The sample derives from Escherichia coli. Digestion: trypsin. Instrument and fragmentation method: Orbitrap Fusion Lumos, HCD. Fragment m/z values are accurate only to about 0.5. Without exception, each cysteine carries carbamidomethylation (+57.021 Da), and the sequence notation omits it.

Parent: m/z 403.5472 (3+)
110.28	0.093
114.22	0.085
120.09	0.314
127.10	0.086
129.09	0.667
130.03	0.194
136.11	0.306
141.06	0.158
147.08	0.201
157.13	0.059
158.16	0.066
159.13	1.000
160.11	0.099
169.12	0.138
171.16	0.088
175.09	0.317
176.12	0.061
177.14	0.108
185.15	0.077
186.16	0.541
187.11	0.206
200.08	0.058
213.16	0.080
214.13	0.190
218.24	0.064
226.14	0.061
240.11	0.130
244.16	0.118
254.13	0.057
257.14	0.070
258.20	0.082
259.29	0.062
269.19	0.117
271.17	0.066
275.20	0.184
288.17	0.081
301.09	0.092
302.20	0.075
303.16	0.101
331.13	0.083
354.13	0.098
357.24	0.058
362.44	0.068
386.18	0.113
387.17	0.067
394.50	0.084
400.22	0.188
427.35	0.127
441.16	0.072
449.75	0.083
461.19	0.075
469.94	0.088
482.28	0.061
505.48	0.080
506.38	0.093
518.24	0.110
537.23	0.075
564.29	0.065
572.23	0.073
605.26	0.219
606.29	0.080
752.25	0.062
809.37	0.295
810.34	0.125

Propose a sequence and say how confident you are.
SVNVGFSGGEKK
Probability: 99%
Next best: -

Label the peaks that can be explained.
* 120.09 = immonium F
* 129.09 = y1-H2O
* 147.08 = y1
* 159.13 = a2
* 169.12 = b2-H2O
* 257.14 = y2-H2O
* 258.20 = y2-NH3
* 275.20 = y2
* 301.09 = b3
* 386.18 = y3-H2O
* 400.22 = b4
* 461.19 = y4
* 518.24 = y5
* 605.26 = y6
* 606.29 = y6 M+1
* 752.25 = y7
* 809.37 = y8
* 810.34 = y8 M+1

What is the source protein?
Probable ATP-dependent transporter SufC (sufC, P77499), residues 141 to 152.

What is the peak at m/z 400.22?
At m/z 400.22: b4, corresponding to the first 4 residues (SVNV), charge 1+.